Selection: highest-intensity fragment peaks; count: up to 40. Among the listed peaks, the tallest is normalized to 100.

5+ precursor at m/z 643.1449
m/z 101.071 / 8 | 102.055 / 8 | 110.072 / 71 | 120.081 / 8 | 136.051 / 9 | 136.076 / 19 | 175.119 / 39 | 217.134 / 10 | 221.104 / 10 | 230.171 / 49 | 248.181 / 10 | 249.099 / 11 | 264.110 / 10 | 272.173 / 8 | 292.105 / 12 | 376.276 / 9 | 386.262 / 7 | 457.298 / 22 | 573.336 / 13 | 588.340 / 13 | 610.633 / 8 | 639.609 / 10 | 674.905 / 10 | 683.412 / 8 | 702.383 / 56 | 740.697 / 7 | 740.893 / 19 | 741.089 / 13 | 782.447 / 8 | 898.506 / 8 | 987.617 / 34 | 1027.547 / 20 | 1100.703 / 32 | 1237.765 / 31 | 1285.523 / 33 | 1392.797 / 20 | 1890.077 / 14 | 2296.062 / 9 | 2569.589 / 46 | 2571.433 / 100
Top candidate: (+229.16)-GVAMNPVEH(+15.99)PFGGGNHQHIGK(+229.16)PSTIR
How sure: outside chance, 35%
Lower-ranked matches: (+229.16)-GVAMNPVEHPFGGGNH(+15.99)QHIGK(+229.16)PSTIR - outside chance, 35%; (+229.16)-GVAMNPVEHP(+15.99)FGGGNHQHIGK(+229.16)PSTIR - outside chance, 15%
Localization is not certain.
Protein: Large ribosomal subunit protein uL2 (RPL8, P62917) | Residues: 201-226 | Precursor neutral mass: 3210.688 Da
Ions assigned, assuming the first: H immonium (110.072), b(5) (702.383), whole tag (230.171), y(1) (175.119), y(7) (987.617), y(8) (1100.703), y(9) (1237.765), b(3) (457.298), b(8) (1027.547), b(4) (588.340), y(5) (573.336), y(10)-NH3++ (674.905), b(7) (898.506), y(10)++ (683.412), Q immonium (101.071), F immonium (120.081), E immonium (102.055), b(2) (386.262)

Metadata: The sample material stems from Homo sapiens. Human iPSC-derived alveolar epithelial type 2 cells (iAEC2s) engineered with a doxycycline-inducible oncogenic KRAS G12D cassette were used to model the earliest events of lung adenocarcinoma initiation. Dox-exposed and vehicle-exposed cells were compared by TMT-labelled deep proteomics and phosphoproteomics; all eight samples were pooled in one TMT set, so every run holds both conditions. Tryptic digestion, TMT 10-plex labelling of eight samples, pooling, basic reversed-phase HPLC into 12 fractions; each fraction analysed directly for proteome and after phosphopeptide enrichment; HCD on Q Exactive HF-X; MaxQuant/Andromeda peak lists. Sample details: strain: iPSC line with NKX2-1 GFP and SFTPC tdTomato reporters; material: iPSC-derived alveolar epithelial type 2 cells; genotype: doxycycline-inducible KRAS G12D in AAVS1; extract: whole proteome; tmt mix: doxycycline vs vehicle. The peptides come from proteins digested with trypsin. The spectra were recorded on Q Exactive HF-X. Charge deconvolution was applied to those fragments whose charge was readable.